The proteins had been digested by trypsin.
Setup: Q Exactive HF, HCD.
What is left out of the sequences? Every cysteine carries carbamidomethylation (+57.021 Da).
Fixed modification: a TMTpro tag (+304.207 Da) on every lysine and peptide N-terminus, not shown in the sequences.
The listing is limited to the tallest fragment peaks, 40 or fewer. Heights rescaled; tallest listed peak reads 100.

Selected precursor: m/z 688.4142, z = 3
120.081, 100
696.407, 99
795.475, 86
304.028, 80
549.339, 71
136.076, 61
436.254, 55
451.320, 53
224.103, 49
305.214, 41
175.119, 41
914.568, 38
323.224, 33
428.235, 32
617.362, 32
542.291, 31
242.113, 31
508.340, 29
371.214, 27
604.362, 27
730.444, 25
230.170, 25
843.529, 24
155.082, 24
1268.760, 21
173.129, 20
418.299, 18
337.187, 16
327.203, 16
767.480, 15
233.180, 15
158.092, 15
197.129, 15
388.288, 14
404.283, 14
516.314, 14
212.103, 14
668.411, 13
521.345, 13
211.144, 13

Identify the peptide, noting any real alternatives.
MIFVPGSIALLTVLER
Match probability: 99%

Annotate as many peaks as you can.
120.081: imm. F; 155.082: int PG; 158.092: y1-NH3+; 175.119: y1+; 197.129: int VP; 224.103: int PGS-H2O; 242.113: int PGS; 305.214: whole tag; 436.254: b1+; 516.314: y4+; 521.345: a2+; 549.339: b2+; 617.362: y5+; 668.411: a3+; 696.407: b3+; 730.444: y6+; 767.480: a4+; 795.475: b4+; 843.529: y7+; 914.568: y8+; 1268.760: y12+

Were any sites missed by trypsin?
None were missed.

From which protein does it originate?
Estradiol 17-beta-dehydrogenase 11 (Hsd17b11, Q6AYS8), residues 256 to 271.